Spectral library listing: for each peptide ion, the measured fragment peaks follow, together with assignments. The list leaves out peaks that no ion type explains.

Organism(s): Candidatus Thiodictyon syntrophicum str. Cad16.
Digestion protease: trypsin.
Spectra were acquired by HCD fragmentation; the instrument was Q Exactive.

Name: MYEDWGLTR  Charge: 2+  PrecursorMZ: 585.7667
```text
136.0756	26 "immonium Y"
159.0915	3 "immonium W"
171.1123	4 "internal-GL"
175.1188	14 "y1"
265.1177	3 "internal-YE-CO"
267.1155	100 "a2"
276.1669	3 "y2"
293.1128	4 "internal-YE"
295.1105	16 "b2"
429.2419	3 "y4-NH3"
446.2717	22 "y4"
632.3512	64 "y5"
747.3770	40 "y6"
858.4055	9 "y7-H2O"
876.4205	63 "y7"
1039.4846	29 "y8"
```
Confidence: firm

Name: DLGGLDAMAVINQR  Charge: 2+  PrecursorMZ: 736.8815
```text
171.1127	3 "internal-LG"
175.1191	14 "y1"
201.1236	42 "a2"
228.1345	22 "internal-IN"
229.1185	23 "b2"
286.1400	16 "b3"
303.1773	9 "y2"
318.1128	4 "internal-DAM"
343.1613	79 "b4"
400.1936	5 "y3-NH3"
417.2209	40 "y3"
428.2510	7 "a5"
456.2459	8 "b5"
530.3057	49 "y4"
629.3736	49 "y5"
642.3098	8 "b7"
700.4119	83 "y6"
831.4534	67 "y7"
902.4894	59 "y8"
943.4612	5 "b10"
1017.5162	100 "y9"
1130.6025	8 "y10"
1187.6292	8 "y11"
1244.6450	22 "y12"
```
Confidence: firm